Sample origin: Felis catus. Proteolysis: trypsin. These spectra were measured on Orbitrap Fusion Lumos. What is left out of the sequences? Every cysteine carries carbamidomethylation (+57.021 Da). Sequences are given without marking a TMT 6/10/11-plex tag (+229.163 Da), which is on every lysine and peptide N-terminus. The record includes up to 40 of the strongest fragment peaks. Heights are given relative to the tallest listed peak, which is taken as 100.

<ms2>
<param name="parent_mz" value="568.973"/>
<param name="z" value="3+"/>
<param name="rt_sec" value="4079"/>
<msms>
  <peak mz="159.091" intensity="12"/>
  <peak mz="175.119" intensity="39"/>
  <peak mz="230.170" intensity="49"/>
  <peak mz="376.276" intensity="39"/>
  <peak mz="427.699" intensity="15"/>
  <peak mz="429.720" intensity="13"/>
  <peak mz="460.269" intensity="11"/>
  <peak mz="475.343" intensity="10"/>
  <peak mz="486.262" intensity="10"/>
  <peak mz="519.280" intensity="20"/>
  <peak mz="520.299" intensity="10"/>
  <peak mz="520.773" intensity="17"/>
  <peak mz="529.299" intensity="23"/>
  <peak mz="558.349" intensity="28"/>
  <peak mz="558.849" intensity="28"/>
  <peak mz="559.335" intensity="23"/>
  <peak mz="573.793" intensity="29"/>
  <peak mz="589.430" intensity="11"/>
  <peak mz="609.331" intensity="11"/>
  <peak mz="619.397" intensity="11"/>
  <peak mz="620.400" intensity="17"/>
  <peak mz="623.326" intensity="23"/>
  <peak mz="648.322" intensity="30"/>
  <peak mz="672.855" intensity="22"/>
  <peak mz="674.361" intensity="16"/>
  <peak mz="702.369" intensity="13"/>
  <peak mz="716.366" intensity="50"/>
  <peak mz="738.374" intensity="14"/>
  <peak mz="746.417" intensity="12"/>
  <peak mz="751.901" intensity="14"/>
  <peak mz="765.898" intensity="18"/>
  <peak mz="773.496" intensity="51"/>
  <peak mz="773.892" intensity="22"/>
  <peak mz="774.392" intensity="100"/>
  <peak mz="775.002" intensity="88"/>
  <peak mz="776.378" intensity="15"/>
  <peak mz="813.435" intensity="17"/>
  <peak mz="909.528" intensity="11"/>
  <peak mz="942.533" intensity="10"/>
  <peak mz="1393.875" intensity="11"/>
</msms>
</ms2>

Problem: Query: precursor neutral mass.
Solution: Mass (neutral) 1703.897 Da, computed as (m/z − 1.00728) × 3.

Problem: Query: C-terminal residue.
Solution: That is arginine (R).

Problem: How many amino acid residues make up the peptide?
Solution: 12 amino acid residues.

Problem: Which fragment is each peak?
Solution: 175.119 (y1+); 460.269 (y3+); 559.335 (y4+); 674.361 (y5+); 529.299 (y8++); 672.855 (y11++); 519.280 (b3+); 648.322 (b4+); 776.378 (b5+); 573.793 (b8++); 623.326 (b9++); 716.366 (b10++); 765.898 (b11++); 813.435 (y6-NH3+); 159.091 (immonium W); 230.170 (whole tag)

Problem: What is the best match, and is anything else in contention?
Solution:
1. MSAEQVRDVWVR 0.99